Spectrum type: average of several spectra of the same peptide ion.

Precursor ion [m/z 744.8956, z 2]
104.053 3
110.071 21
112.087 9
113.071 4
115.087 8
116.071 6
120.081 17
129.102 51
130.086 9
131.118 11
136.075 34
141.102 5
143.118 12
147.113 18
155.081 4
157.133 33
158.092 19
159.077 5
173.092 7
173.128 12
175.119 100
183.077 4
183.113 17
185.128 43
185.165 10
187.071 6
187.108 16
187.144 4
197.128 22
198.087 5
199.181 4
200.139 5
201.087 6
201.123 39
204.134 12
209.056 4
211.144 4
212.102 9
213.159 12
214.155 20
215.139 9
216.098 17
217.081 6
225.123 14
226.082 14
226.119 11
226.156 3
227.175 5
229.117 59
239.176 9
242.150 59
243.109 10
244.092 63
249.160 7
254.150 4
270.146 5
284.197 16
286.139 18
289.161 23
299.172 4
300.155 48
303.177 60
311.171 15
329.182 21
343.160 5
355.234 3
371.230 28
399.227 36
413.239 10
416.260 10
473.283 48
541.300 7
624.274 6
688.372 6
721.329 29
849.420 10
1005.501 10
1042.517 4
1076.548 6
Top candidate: ALVEAGVKPC(triox)GLGAR, high, 99%
PTMs: trioxidation on C10 | Protein: Aminomethyltransferase (gcvT, P27248) | Residues: 210-224 | Residues the ladder does not order: A1-L2, A5-G6, G13-A14
Fragment matches: {"R-NH3 immonium": 112.087, "a2": 157.133, "y1-NH3": 158.092, "y1": 175.119, "b2": 185.128, "internal LGA": 242.150, "b3": 284.197, "internal GLGA": 299.172, "internal VEA": 300.155, "y3": 303.177, "b4": 413.239, "y4": 416.260, "y5": 473.283, "b6": 541.300, "y6": 624.274, "y7": 721.329, "y8": 849.420, "y11": 1076.548}

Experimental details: The biological source of the sample is Escherichia coli. Dissociation method: HCD.